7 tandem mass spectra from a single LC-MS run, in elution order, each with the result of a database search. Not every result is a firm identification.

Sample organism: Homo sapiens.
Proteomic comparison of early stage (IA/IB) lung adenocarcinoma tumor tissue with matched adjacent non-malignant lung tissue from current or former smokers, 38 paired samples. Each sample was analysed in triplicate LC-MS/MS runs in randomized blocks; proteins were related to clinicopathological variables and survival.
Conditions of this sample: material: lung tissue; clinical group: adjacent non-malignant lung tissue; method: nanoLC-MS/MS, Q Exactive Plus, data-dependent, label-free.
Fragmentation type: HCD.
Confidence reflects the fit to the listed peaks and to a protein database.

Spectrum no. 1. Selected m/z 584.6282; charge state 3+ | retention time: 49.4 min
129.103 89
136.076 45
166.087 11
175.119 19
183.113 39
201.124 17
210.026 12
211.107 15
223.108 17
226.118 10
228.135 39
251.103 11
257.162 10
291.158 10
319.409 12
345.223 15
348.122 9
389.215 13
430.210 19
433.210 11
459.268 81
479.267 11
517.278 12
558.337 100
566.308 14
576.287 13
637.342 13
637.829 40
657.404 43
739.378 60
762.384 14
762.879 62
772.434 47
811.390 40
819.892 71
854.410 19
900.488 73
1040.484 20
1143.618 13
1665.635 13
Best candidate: LNSYMN(deam)KQDVVNAVR
Estimated confidence: 98%
Annotation: Imm-Y = 136.08, y1 = 175.12, b2-NH3 = 211.11, SY-CO internal = 223.11, b2 = 228.14, SY internal = 251.10, y2-NH3 = 257.16, y3 = 345.22, y4 = 459.27, y5 = 558.34, y11++ = 637.83, y6 = 657.40, y13++ = 762.88, y7 = 772.43, y14-NH3++ = 811.39, y14++ = 819.89, y8 = 900.49, y10 = 1143.62

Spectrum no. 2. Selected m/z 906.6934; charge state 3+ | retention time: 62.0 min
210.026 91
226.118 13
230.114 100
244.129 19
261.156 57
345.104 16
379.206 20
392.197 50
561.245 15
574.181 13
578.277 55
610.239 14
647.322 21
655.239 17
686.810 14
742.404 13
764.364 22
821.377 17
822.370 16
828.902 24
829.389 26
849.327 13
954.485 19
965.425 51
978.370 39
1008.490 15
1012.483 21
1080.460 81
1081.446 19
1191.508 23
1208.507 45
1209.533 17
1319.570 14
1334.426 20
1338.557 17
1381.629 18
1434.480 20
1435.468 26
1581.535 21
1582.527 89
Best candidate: DNDNDKFEGNC(cam)AEQDGSGWWMNK at M+1
Estimated confidence: 90%
Annotation: y2-NH3 = 244.13, y2 = 261.16, b3 = 345.10, y3 = 392.20, y4-NH3 = 561.25, b5 = 574.18, y4 = 578.28, b11++ = 655.24, y5 = 764.36, y6 = 821.38, b7 = 849.33, y8 = 965.43, b8 = 978.37, y9 = 1080.46, y10-NH3 = 1191.51, y10 = 1208.51, y11-H2O = 1319.57

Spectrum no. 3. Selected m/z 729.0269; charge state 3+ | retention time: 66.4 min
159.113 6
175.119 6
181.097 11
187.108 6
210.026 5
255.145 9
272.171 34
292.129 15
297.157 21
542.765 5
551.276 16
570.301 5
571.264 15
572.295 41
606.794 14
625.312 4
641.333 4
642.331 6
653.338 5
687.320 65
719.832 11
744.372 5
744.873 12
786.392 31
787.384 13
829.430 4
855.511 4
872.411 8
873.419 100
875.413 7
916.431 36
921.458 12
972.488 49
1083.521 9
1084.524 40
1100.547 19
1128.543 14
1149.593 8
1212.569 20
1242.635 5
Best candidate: YQAAHPTFPAQVSVDGGWPR at M+1
Estimated confidence: 90%
Annotation: VS-CO internal = 159.11, y1 = 175.12, VS internal = 187.11, y2-NH3 = 255.15, y2 = 272.17, b2 = 292.13, PAQ internal = 297.16, b10++ = 542.77, b5 = 571.26, y5 = 572.30, b11++ = 606.79, y6 = 687.32, y7 = 786.39, y8 = 873.42, b8 = 916.43, y9 = 972.49, y10-NH3 = 1083.52, b10 = 1084.52, y10 = 1100.55, b11 = 1212.57

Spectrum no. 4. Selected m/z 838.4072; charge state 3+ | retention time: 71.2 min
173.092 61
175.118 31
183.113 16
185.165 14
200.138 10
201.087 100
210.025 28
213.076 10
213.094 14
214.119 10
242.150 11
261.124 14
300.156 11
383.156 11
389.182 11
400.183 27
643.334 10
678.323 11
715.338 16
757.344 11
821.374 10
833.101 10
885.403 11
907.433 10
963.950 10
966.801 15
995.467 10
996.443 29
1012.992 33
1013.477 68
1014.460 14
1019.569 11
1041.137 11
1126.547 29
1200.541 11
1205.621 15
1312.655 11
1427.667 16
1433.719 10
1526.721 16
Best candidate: (ac)-VFAEVNADVVDWIQQDDGSVHK
Estimated confidence: 90%
Annotation: AEV internal = 300.16, VNAD internal = 400.18, y7 = 757.34, y8 = 885.40, y9-H2O = 995.47, y9-NH3 = 996.44, y18++ = 1012.99, y9 = 1013.48, y10 = 1126.55, y12 = 1427.67, y13 = 1526.72

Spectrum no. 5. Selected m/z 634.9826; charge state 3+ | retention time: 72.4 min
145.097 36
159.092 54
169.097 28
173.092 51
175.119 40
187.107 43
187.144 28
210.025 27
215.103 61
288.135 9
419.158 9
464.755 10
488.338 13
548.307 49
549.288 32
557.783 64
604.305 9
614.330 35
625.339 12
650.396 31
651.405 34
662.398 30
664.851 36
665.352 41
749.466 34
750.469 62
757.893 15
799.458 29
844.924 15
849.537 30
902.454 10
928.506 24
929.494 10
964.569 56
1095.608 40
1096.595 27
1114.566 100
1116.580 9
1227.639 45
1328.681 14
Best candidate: VDSSWTIGEEHFQLVR
Estimated confidence: 99%
Annotation: Imm-W = 159.09, y1 = 175.12, a2 = 187.11, b2 = 215.10, WT internal = 288.14, y7++ = 464.76, y9++ = 557.78, y10++ = 614.33, y5 = 662.40, y11++ = 664.85, y11++ iso1 = 665.35, y12++ = 757.89, y6 = 799.46, y14++ = 844.92, y7 = 928.51, y9 = 1114.57, y10 = 1227.64

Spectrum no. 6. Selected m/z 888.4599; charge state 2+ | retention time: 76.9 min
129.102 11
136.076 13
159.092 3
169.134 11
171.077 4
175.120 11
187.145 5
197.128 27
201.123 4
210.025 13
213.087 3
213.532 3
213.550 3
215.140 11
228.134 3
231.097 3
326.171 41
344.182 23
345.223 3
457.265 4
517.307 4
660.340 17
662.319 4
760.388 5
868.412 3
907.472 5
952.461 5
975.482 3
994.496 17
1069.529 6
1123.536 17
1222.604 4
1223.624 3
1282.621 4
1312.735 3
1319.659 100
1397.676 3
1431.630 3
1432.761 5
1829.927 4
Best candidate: ITELPVESFQN(deam)ATGLR
Estimated confidence: 70%
Other candidates: ITELPVESFQ(deam)NATGLR (25%)
Annotation, taking the likeliest candidate: y1 = 175.12, a2 = 187.15, b2-H2O = 197.13, TE-H2O internal = 213.09, b2 = 215.14, TE internal = 231.10, b3-H2O = 326.17, b3 = 344.18, y3 = 345.22, b4 = 457.27, y5 = 517.31, y12++ = 660.34, y7 = 760.39, y8 = 907.47, y9 = 994.50, y10 = 1123.54, y11 = 1222.60, y12 = 1319.66, y13 = 1432.76

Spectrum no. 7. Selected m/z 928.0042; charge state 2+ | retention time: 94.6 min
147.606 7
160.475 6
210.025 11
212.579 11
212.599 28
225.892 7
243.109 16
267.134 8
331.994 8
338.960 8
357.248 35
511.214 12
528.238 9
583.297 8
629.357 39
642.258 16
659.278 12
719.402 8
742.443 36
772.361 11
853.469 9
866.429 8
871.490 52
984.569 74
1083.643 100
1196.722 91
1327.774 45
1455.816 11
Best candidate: N(deam)GLNQMIVIELGTNPLK
Estimated confidence: 90%
Other candidates: NGLN(deam)QMIVIELGTNPLK (10%)
Annotation, taking the likeliest candidate: NQ internal = 243.11, y3 = 357.25, b5-NH3 = 511.21, b5 = 528.24, y6 = 629.36, b6-NH3 = 642.26, b6 = 659.28, y13-H2O++ = 719.40, y7 = 742.44, b7 = 772.36, y8-H2O = 853.47, y8 = 871.49, y9 = 984.57, y10 = 1083.64, y11 = 1196.72, y12 = 1327.77, y13 = 1455.82